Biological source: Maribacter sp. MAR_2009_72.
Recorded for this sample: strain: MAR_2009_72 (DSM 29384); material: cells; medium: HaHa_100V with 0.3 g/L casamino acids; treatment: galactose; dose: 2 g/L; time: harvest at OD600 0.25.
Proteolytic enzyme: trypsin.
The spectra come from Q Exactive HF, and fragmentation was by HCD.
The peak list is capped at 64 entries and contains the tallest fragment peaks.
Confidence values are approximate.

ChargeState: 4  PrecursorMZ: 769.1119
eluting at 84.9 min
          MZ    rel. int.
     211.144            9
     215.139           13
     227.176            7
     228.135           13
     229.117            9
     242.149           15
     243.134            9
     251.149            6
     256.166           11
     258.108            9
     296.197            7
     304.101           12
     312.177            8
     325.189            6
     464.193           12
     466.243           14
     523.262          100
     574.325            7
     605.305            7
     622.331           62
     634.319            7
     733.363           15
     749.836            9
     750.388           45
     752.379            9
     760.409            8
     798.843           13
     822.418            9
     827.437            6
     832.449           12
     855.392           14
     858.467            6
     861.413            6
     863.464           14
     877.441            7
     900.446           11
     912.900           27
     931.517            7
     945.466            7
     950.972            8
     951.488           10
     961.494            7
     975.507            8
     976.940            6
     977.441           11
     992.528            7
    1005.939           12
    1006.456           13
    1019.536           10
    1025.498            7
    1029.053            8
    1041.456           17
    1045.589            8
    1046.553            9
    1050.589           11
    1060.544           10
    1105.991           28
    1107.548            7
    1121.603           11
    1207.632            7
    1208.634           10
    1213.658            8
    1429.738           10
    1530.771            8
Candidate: YYHADANYNFSHLIDWAEIQVGGSFR
Match probability: 90%
Mods: none | Precursor error: +1.0 ppm | Matched intensity: 58% | Cleavages seen: 11 of 25 | Measured neutral mass: 3072.418 Da | Order taken from the database: Y1-H3, A4-L13, G23-R26
Explained peaks: {"int(EI-28)": 215.139, "int(LI)": 227.176, "int(QV)": 228.135, "int(ID)": 229.117, "int(IQ)": 242.149, "int(EI)": 243.134, "int(HL)": 251.149, "int(ADA)": 258.108, "b3": 464.193, "y4": 466.243, "y5": 523.262, "y6-17": 605.305, "y6": 622.331, "y7-17": 733.363, "y7": 750.388, "b13^2": 798.843, "b14^2": 855.392, "y8": 863.464, "b15^2": 912.900, "y9-17": 975.507, "y9": 992.528, "b16^2": 1005.939, "b17^2": 1041.456, "b18^2": 1105.991}